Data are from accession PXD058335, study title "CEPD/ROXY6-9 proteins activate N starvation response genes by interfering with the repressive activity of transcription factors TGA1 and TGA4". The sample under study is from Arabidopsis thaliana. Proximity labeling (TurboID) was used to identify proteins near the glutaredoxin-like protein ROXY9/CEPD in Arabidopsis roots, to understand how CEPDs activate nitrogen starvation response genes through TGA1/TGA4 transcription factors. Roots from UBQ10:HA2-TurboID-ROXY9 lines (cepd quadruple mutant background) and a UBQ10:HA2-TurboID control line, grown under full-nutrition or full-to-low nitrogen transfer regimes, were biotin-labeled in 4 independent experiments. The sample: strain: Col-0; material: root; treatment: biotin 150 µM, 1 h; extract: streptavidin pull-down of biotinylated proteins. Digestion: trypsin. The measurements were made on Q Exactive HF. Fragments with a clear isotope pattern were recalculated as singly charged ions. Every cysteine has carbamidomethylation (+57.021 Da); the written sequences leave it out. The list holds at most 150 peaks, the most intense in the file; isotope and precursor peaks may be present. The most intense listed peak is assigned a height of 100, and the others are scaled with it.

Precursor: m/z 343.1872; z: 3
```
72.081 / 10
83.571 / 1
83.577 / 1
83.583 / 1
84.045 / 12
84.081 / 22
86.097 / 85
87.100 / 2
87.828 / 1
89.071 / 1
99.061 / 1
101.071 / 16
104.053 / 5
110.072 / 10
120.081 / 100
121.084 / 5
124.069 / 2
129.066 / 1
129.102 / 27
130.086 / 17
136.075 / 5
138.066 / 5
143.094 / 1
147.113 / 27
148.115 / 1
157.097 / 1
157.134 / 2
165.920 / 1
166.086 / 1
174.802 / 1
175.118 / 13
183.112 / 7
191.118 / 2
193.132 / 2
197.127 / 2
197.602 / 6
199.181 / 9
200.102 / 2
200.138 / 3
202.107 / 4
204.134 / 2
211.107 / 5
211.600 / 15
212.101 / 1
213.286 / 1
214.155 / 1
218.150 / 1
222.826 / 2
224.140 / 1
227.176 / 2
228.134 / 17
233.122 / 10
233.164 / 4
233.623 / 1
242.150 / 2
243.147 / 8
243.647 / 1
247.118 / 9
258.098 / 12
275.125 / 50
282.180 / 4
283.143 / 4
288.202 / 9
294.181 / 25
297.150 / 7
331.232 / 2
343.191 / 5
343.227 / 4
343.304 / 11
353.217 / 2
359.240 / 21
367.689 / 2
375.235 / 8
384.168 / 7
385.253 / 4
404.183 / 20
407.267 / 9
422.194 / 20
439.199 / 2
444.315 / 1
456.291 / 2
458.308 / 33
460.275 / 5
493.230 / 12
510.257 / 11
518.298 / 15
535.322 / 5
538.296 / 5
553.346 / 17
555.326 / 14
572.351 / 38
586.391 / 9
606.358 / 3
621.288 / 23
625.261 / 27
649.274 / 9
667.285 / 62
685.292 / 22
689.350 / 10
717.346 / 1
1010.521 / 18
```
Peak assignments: {"84.045": "Q-NH3 immonium", "84.081": "K-NH3 immonium", "86.097": "L/I immonium", "87.100": "L/I immonium M+1", "101.071": "Q immonium", "110.072": "H immonium", "120.081": "F immonium", "121.084": "F immonium M+1", "129.102": "y1-H2O", "130.086": "y1-NH3", "138.066": "b2²⁺", "147.113": "y1", "148.115": "y1 M+1", "200.102": "internal AQ", "204.134": "y3²⁺", "211.600": "b3²⁺", "212.101": "b3²⁺ M+1", "214.155": "internal QL-CO", "242.150": "internal QL", "247.118": "b4²⁺", "275.125": "b2", "294.181": "y2", "367.689": "b6²⁺", "404.183": "b3-H2O", "407.267": "y3", "422.194": "b3", "493.230": "b4", "518.298": "y4-NH3", "535.322": "y4", "606.358": "y5", "621.288": "b5", "717.346": "b6-NH3"}
Matches:
1. HHFAQLFK [very strong, 99%]
Formula: C50H70N14O10; Theoretical neutral mass: 1026.5399 Da; Intensity explained: 51%; Bond coverage: 6 of 7; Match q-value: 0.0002; Precursor neutral mass: 1026.540 Da; Residues whose order the peaks leave open: none